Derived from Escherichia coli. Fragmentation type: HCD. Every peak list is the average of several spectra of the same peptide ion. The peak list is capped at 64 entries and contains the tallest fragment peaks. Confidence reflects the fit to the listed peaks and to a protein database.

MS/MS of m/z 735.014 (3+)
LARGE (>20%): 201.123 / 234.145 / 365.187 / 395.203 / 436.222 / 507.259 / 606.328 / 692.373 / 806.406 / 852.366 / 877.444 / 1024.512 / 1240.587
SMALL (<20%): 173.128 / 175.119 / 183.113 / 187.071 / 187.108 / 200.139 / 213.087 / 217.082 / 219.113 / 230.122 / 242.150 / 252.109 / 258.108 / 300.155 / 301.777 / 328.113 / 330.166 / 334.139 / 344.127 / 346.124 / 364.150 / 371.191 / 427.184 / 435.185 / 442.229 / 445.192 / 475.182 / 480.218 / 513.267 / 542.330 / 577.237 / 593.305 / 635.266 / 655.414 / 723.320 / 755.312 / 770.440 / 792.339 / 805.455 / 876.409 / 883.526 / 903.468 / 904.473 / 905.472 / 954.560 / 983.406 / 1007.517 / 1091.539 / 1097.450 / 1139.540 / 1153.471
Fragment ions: 175.119 [y1 +R] | 395.203 [y3 +GY] | 755.312 [y6 +NMD] | 852.366 [y7 +P] | 983.406 [y8 +M] | 1097.450 [y9 +N] | 252.109 [b2 +NH] | 480.218 [b4 +ID] | 593.305 [b5 +I] | 692.373 [b6 +V] | 805.455 [b7 +L] | 1007.517 [b9 +SD]
Suggested sequence: NHIDIVLSDVNMPNMDGYR
Reliability: 0.99
Modified residues: none
Chemical formula: C93H147N27O31S2
Calculated monoisotopic mass: 2202.0198 Da
Intensity explained: 23%
Protein match: Sensor histidine kinase RcsC (rcsC, P0DMC5)
Protein positions: 867-885
Protein's organism: Escherichia coli